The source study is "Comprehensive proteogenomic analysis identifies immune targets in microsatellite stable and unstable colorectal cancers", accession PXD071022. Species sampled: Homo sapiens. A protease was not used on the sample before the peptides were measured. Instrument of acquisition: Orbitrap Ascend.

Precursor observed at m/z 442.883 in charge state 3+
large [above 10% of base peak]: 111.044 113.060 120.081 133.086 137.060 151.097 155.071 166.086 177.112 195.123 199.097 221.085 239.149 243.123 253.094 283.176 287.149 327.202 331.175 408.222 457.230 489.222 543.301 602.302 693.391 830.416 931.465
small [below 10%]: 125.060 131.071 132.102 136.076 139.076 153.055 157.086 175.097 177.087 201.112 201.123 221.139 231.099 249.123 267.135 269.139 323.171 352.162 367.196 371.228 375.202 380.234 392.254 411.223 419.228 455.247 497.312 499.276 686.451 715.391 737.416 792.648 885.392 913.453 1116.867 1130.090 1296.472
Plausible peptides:
* DHVHILDTETF (confidence 99%)
Chemical formula: C59H87N15O20 | Share of listed intensity explained: 25% | Bonds covered: 9 of 10
Fragment matches:
120.081 Imm-F
166.086 y_1
249.123 y_2-H2O
253.094 b_2
267.135 y_2
352.162 b_3
457.230 b_8-H2O++
489.222 b_4
602.302 b_5
715.391 b_6
830.416 b_7
913.453 b_8-H2O
931.465 b_8